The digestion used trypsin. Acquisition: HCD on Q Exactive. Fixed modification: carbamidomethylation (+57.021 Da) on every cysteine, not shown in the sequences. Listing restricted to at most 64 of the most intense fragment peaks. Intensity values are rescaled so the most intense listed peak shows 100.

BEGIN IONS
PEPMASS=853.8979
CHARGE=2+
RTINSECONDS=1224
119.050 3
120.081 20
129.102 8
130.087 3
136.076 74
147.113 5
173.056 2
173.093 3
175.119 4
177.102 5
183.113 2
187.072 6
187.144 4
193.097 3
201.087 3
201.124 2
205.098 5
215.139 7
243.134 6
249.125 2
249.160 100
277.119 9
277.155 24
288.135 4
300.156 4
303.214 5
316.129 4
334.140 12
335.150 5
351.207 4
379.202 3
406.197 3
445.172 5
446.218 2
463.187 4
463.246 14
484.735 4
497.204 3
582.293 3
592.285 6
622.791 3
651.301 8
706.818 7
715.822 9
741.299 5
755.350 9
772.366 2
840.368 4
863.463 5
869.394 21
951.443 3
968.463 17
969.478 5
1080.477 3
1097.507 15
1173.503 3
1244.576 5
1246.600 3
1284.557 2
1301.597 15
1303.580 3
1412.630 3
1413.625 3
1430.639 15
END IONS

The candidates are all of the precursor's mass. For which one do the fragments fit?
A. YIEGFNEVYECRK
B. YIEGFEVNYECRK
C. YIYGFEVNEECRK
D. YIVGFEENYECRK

B
Ion matches (b and y): 15 for A, 18 for B, 8 for C and 10 for D.

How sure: confident
Peak assignments:
ion	m/z
a2	249.160
imm Y	136.076
b2	277.155
y6	869.394
imm F	120.081
y7	968.463
y11	1430.639
y8	1097.507
y10	1301.597
y3	463.246
internal EGF	334.140
internal FE	277.119
y5	755.350
y11²⁺	715.822
y1-H2O	129.102
y10²⁺	651.301
internal IE-CO	215.139
y11-H2O²⁺	706.818
internal EG	187.072
y4	592.285
internal IE	243.134
y1	147.113
internal GF-CO	177.102
y9	1244.576
internal GF	205.098
y2	303.214
y7²⁺	484.735
internal IEG	300.156
internal EGF-H2O	316.129
b3	406.197
y11-NH3	1413.625
y9²⁺	622.791
y11-H2O	1412.630
y1-NH3	130.087
y7-NH3	951.443
y8-NH3	1080.477
y12²⁺	772.366
y3-NH3	446.218
internal FE-CO	249.125